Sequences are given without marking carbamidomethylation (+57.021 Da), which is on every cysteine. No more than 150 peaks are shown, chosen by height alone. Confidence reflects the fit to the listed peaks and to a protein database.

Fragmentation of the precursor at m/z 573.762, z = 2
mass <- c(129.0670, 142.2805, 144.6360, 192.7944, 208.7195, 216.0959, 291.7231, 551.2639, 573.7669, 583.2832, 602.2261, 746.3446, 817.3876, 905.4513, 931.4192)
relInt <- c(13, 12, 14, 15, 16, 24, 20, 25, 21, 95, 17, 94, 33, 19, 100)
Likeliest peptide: TNNAYTGYSR - highly likely, 90%
Mods: none | Formula: C48H71N15O18 | Calculated mass: 1145.5102 Da | From protein: Glucosylceramidase (LOC113503017, A0A7E5WJU5) | Taxon: Trichoplusia ni | Measured neutral mass: 1145.509 Da
Fragment ions: y5 = 583.2832 | y6 = 746.3446 | y7 = 817.3876 | y8 = 931.4192 | b2 = 216.0959

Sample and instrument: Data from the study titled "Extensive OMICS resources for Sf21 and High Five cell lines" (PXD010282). Organisms in this study: Spodoptera frugiperda and Trichoplusia ni. Recorded for this sample: strain: High Five; material: cells; extract: tryptic peptides, high pH reversed-phase prefractionated; method: MaxQuant Andromeda peak list, HCD FTMS. The proteins had been digested by trypsin. Fragments with a clear isotope pattern were recalculated as singly charged ions.